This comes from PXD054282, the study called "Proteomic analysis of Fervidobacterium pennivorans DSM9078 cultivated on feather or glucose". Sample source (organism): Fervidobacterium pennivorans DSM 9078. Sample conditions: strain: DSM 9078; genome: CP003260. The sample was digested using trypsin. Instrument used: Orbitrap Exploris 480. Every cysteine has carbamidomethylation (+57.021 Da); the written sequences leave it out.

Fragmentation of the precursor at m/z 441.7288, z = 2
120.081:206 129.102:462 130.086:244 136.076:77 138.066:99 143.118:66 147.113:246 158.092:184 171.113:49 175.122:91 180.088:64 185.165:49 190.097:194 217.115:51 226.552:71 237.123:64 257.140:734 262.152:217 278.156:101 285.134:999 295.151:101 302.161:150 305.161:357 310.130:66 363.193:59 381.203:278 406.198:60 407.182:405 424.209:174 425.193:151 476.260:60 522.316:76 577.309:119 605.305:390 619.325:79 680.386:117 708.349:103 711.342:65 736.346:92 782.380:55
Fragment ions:
147.113  y1 +K
278.156  y2 +M
476.260  b4
605.305  b5 +E
736.346  b6 +M
129.102  y1-H2O
130.086  y1-NH3
577.309  a5
708.349  a6
136.076  immonium Y
Proposed sequence: RVYGEMK (confidence 95%)
Modifications: none
Formula: C38H63N11O11S
Monoisotopic mass: 881.4429 Da
Explained intensity: 26%
Cleavages seen: 3 of 6
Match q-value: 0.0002
Taxon: Fervidobacterium pennivorans
Residues the ladder does not order: R1-G4